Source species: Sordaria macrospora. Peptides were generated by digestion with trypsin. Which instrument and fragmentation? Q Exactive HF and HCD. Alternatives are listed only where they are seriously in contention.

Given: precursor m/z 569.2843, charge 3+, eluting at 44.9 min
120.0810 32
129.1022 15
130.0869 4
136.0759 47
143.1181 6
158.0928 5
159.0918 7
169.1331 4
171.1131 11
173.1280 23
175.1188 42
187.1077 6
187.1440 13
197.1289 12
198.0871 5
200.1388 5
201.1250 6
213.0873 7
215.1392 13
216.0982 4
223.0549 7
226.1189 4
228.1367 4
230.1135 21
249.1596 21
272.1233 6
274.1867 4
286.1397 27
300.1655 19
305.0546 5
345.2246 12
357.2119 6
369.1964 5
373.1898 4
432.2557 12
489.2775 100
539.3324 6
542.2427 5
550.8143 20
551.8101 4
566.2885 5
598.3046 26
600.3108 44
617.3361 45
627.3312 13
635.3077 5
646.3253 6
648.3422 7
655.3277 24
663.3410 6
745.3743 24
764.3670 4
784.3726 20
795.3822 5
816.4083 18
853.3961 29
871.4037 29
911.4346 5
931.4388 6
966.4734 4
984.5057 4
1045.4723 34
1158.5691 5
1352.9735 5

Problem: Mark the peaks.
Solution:
ion	m/z
y1 +R	175.12
y2 +H[Carbamidomethyl]	369.20
y5 +GTA	598.30
y6 +F	745.37
y6^2	373.19
y7 +A	816.41
y8 +D	931.44
y9 +N	1045.47
y10 +I	1158.57
b2 +LG	171.11
b3 +D	286.14
y1-17	158.09
a2	143.12
int GTA	230.11
int GDV	272.12
imm(F)	120.08
imm(Y)	136.08

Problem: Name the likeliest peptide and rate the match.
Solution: LGDVYINDAFGTAH[Carbamidomethyl]R (0.90)